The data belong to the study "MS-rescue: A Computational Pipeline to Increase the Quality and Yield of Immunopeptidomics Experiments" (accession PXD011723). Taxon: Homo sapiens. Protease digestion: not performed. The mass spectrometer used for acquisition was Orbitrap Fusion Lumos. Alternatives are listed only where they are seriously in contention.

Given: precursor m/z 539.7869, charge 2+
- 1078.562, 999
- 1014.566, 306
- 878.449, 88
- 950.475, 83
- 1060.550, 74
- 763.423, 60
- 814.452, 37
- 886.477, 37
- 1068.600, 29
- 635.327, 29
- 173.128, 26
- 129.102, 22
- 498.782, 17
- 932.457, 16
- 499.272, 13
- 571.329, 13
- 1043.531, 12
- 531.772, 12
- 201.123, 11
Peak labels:
635.327  y5
763.423  y6 +K
878.449  y7 +D
201.123  b2 +SL
932.457  b8
129.102  y1-H2O
571.329  y5-CH4SO
814.452  y7-CH4SO
173.128  a2
1078.562  prec
Putative peptide: SLDKAM[Oxidation]RNK
Assignment confidence: probable
Not ruled out: none
Modified residues: oxidation on M6
Share of listed intensity explained: 69%
Bonds covered: 4 of 8
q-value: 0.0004
From protein: Angiomotin-like protein 1 (AMOTL1, Q8IY63)
Position in protein: 495-503